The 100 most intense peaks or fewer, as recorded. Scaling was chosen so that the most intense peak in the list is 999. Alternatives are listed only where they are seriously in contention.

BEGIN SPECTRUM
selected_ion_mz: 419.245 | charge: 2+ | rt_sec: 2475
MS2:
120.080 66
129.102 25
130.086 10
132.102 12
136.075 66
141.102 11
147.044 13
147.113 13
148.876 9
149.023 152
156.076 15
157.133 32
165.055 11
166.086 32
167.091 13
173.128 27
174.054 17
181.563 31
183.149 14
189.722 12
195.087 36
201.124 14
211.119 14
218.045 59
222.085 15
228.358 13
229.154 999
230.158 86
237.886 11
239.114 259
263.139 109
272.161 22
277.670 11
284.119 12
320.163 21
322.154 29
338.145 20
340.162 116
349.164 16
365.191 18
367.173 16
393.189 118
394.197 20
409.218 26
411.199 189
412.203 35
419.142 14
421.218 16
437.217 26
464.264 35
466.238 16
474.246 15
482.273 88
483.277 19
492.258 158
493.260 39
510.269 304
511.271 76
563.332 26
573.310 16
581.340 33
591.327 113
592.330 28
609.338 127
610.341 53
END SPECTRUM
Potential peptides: {"THTAVVPL": "firm"}
Calculated monoisotopic mass: 836.4756 Da
Explained intensity: 72%
Organism: Homo sapiens
Observed mass: 836.475 Da
Order not shown by the fragments: T1-H2
Marked peaks: 132.102 = y1 | 211.119 = a2 | 229.154 = y2 | 230.158 = y2 iso1 | 239.114 = b2 | 272.161 = int(TAV) | 322.154 = b3-H2O | 340.162 = b3 | 393.189 = b4-H2O | 409.218 = int(HTAV) | 411.199 = b4 | 412.203 = b4 iso1 | 482.273 = a5 | 483.277 = a5 iso1 | 492.258 = b5-H2O | 493.260 = b5-H2O iso1 | 510.269 = b5 | 511.271 = b5 iso1 | 581.340 = a6 | 591.327 = b6-H2O | 592.330 = b6-H2O iso1 | 609.338 = b6 | 610.341 = b6 iso1

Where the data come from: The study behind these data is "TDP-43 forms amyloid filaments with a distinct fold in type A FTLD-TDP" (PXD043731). Organism of origin: Homo sapiens. The protease here was chymotrypsin. Run on Orbitrap Eclipse, fragmented with HCD.